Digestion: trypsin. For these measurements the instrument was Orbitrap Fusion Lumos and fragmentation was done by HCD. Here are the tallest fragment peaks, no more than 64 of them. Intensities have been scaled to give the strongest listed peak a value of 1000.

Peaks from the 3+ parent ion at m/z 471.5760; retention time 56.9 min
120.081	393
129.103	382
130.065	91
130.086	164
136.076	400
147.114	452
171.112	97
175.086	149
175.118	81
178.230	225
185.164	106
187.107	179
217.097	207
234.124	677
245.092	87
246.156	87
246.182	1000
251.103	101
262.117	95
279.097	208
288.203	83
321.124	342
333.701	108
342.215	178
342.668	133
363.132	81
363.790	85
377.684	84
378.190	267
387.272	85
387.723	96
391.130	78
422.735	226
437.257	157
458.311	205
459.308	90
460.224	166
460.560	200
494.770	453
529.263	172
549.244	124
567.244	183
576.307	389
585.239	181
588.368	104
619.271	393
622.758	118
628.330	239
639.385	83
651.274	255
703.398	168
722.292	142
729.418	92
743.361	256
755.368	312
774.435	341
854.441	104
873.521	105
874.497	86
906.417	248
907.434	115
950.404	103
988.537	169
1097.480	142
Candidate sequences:
1. NFYDVADKVDVK (99%)
Theoretical neutral mass: 1411.6983 Da | Error: +5.5 ppm | Share of listed intensity explained: 47% | Cleavages seen: 8 of 11 | Observed mass: 1411.706 Da | Order taken from the database: N1-F2, K8-D10
Labelled peaks:
147.114 y1
246.182 y2
588.368 y5
703.398 y6
774.435 y7
387.723 y7²⁺
873.521 y8
437.257 y8²⁺
988.537 y9
494.770 y9²⁺
576.307 y10²⁺
262.117 b2
129.103 y1-H2O
130.086 y1-NH3
245.092 b2-NH3
234.124 a2
171.112 int(VA)
251.103 int(YD-CO)
279.097 int(YD)
120.081 imm(F)
136.076 imm(Y)